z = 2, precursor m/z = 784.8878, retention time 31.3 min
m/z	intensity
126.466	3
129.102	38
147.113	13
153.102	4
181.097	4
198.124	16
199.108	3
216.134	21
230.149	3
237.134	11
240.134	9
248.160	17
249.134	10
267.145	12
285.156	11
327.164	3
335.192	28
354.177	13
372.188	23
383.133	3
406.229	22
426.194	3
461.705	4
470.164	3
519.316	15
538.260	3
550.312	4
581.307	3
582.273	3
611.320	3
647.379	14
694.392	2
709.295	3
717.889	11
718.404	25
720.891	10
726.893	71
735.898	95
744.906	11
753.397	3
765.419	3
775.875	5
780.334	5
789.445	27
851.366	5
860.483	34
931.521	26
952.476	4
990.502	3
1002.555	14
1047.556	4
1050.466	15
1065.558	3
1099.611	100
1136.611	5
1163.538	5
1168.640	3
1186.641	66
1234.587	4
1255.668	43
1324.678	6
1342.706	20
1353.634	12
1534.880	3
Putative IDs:
- KSS[Phospho]SPAAAAAQLASTK | 0.70
- KSSS[Phospho]PAAAAAQLASTK | 0.25
From protein: adenine phosphoribosyltransferase (SMACR_04987, A0A8S8ZF45); Taxon: Sordaria macrospora; Measured neutral mass: 1567.761 Da
Ion assignments (best match):
129.102	y1-H2O
147.113	y1
198.124	b2-H2O
199.108	b2-NH3
216.134	b2
230.149	y2-H2O
240.134	int PAA
248.160	y2
285.156	b3-H3PO4
327.164	int SPAA
335.192	y3
372.188	b4-H3PO4
383.133	b3
406.229	y4
461.705	b10^2+
470.164	b4
519.316	y5
550.312	y12^2+
582.273	b12^2+
611.320	b7-H3PO4
647.379	y6
709.295	b7
718.404	y7
735.898	precursor-H3PO4^2+
753.397	b9-H3PO4
775.875	precursor-H2O^2+
780.334	b8
789.445	y8
851.366	b9
860.483	y9
931.521	y10
952.476	b11-H3PO4
1002.555	y11
1050.466	b11
1065.558	b12-H3PO4
1099.611	y12
1136.611	b13-H3PO4
1163.538	b12
1168.640	y13-H2O
1186.641	y13
1234.587	b13
1255.668	y14-H3PO4
1324.678	b15-H3PO4
1342.706	y15-H3PO4
1353.634	y14

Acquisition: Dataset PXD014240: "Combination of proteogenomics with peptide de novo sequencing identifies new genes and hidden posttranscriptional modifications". The sample comes from Sordaria macrospora. Conditions of this sample: strain: R19027 (wild type); genotype: wild type; genome: PRJNA391581; material: mycelium; time: 7 days; medium: BMM liquid medium; method: trypsin digestion, pH 8. Peptides were produced with trypsin as the protease.